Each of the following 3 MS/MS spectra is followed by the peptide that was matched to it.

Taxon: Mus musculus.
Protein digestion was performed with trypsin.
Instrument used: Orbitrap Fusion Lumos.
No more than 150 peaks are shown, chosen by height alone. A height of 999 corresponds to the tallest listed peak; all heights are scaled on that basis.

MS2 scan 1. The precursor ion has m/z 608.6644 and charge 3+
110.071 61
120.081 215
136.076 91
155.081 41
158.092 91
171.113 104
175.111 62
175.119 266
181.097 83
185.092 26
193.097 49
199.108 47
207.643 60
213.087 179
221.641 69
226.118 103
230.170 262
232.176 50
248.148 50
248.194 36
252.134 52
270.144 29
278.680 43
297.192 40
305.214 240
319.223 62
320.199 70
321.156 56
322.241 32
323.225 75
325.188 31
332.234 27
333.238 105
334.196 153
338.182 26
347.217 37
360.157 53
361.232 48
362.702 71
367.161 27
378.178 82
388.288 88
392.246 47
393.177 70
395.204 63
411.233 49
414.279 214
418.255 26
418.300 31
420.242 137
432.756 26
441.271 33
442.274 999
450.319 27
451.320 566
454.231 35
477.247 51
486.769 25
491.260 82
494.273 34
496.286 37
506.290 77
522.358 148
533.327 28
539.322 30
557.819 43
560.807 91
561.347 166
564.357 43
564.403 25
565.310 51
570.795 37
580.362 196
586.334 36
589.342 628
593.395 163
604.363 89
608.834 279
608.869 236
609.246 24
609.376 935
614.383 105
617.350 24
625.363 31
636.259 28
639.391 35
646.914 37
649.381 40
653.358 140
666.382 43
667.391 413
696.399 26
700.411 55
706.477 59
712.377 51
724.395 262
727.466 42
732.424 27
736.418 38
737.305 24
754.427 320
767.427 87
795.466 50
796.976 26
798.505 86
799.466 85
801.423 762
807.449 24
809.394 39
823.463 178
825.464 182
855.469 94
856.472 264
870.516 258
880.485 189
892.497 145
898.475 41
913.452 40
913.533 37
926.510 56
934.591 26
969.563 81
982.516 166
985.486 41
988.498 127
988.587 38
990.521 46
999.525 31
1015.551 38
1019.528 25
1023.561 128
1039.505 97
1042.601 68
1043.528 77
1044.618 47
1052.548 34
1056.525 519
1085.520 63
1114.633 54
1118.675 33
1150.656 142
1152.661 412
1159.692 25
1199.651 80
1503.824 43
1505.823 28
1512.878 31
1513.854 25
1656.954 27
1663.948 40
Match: [+304.2071]-HFPDPTASSEK[+304.2071] (prob. 0.99)
Annotated peaks:
451.32 → y1
580.36 → y2
667.39 → y3
754.43 → y4
825.46 → y5
926.51 → y6
1023.56 → y7
442.27 → b1
221.64 → b1²⁺
589.34 → b2
801.42 → b4
898.48 → b5
999.53 → b6
649.38 → y3-H2O
736.42 → y4-H2O
807.45 → y5-H2O
491.26 → b6-H2O²⁺
1052.55 → b7-H2O
414.28 → a1
561.35 → a2
252.13 → internal PTA-H2O
270.14 → internal PTA
360.16 → internal FPD
110.07 → imm(H)
120.08 → imm(F)
305.21 → cleaved tag

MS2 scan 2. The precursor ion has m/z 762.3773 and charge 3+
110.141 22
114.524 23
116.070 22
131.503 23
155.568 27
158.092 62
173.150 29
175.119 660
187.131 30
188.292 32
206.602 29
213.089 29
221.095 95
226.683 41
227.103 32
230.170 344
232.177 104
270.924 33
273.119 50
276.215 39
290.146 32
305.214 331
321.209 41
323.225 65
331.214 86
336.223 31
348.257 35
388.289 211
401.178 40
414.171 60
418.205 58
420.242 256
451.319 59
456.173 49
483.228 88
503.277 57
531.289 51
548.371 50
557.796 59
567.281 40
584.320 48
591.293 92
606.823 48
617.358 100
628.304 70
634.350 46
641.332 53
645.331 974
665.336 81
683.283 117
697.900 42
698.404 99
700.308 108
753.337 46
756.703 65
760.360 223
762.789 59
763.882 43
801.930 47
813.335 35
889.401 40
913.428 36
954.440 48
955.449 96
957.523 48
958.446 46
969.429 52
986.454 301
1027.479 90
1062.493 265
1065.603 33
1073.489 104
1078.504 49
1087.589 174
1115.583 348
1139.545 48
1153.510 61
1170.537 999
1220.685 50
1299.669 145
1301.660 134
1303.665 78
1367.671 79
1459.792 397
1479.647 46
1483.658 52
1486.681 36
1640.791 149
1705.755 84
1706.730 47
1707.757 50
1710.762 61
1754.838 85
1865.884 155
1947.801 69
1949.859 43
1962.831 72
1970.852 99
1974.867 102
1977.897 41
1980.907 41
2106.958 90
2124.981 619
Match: [+304.2071]-DC[+45.9877]NK[+304.2071]PSPEDNIQDR (prob. 0.90)
Annotated peaks:
175.12 → y1
290.15 → y2
418.21 → y3
531.29 → y4
645.33 → y5
760.36 → y6
889.40 → y7
986.45 → y8
1073.49 → y9
1170.54 → y10
801.93 → y11²⁺
1865.88 → y13
420.24 → b1
683.28 → b3
1115.58 → b4
606.82 → b5²⁺
1299.67 → b6
1640.79 → b9
1754.84 → b10
158.09 → y1-NH3
273.12 → y2-NH3
401.18 → y3-NH3
628.30 → y5-NH3
969.43 → y8-NH3
1153.51 → y10-NH3
641.33 → b6-H2O²⁺
1087.59 → a4
756.70 → prec-NH3³⁺
227.10 → internal PE
456.17 → internal PEDN
305.21 → cleaved tag

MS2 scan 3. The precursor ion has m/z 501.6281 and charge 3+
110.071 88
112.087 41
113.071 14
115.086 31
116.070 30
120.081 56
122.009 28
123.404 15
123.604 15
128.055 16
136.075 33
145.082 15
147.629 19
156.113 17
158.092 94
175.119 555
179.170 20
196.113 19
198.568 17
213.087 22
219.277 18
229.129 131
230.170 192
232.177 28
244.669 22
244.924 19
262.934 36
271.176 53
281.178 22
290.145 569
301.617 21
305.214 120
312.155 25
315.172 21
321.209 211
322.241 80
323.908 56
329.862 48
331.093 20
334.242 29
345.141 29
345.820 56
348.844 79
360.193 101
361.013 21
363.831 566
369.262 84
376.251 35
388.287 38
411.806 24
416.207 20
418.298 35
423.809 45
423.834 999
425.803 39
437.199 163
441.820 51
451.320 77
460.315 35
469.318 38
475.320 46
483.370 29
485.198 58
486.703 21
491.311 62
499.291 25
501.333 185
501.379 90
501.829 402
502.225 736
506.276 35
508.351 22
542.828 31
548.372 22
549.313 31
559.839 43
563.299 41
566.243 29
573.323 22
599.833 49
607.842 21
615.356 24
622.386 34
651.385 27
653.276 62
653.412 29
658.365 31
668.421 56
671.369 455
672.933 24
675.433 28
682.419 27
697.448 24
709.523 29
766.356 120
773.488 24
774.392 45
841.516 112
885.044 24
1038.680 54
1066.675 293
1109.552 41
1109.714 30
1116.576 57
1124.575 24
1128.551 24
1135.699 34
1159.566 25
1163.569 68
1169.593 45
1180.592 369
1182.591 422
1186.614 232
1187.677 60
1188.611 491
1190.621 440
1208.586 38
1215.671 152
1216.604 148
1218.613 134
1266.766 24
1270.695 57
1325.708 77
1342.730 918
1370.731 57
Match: [+304.2071]-K[+304.2071]LSEC[+45.9877]LR (prob. 0.90)
Annotated peaks:
175.12 → y1
437.20 → y3
566.24 → y4
653.28 → y5
766.36 → y6
369.26 → b1²⁺
425.80 → b2²⁺
469.32 → b3²⁺
1066.68 → b4
1215.67 → b5
158.09 → y1-NH3
271.18 → y2-NH3
460.32 → b3-H2O²⁺
709.52 → a1
1038.68 → a4
1187.68 → a5
112.09 → imm(R-NH3)
305.21 → cleaved tag